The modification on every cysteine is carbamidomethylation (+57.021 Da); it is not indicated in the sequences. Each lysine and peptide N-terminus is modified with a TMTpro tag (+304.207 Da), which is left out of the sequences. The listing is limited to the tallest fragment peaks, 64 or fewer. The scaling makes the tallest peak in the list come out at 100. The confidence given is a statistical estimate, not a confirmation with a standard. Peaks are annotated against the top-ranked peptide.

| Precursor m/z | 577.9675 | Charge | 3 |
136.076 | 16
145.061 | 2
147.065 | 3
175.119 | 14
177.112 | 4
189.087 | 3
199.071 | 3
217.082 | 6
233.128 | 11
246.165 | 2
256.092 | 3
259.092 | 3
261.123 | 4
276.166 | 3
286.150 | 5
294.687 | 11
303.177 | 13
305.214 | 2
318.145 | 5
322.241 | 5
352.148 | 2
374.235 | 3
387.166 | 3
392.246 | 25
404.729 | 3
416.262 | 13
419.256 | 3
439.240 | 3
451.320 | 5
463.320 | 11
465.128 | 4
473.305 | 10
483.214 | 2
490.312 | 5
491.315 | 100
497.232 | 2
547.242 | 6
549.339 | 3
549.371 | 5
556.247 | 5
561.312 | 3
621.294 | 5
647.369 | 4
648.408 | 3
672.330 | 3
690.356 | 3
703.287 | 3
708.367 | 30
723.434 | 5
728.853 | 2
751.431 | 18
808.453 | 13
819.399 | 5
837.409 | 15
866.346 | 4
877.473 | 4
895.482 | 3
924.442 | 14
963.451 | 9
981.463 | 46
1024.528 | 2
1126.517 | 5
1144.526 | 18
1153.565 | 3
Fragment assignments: 175.119: y1 +R | 303.177: y2 +Q | 416.262: y3 +L | 708.367: y5 +EY | 837.409: y6 +E | 924.442: y7 +S | 981.463: y8 +G | 1144.526: y9 +Y | 621.294: y10^2 +P | 392.246: b1 +S | 491.315: b2 +V | 751.431: b4 +PY | 808.453: b5 +G | 895.482: b6 +S | 1024.528: b7 +E | 1153.565: b8 +E | 286.150: y2-17 | 561.312: y4-18 | 690.356: y5-18 | 819.399: y6-18 | 963.451: y8-18 | 1126.517: y9-18 | 473.305: b2-18 | 877.473: b6-18 | 463.320: a2 | 723.434: a4 | 145.061: int(GS) | 189.087: int(SE-28) | 199.071: int(SE-18) | 217.082: int(SE) | 233.128: int(PY-28) | 259.092: int(EE) | 261.123: int(PY) | 318.145: int(PYG) | 136.076: imm Y | 305.214: cleaved tag
Rank 1: SVPYGSEEYLQR, probability 99%
Chemical formula: C71[13C]7H119N17[15N]2O25; Calculated monoisotopic mass: 1730.8800 Da; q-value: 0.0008; Organism: Mus musculus; Residues the ladder does not order: none

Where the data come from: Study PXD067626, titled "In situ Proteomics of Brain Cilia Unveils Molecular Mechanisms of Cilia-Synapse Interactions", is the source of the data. Sample organism: Mus musculus. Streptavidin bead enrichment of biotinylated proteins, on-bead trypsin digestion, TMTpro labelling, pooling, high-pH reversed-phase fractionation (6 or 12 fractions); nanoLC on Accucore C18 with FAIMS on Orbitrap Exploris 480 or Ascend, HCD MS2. Sample conditions: extract: streptavidin-enriched biotinylated proteins; fraction: fraction 3. Proteins were cut into peptides with trypsin. Spectra were acquired by HCD fragmentation.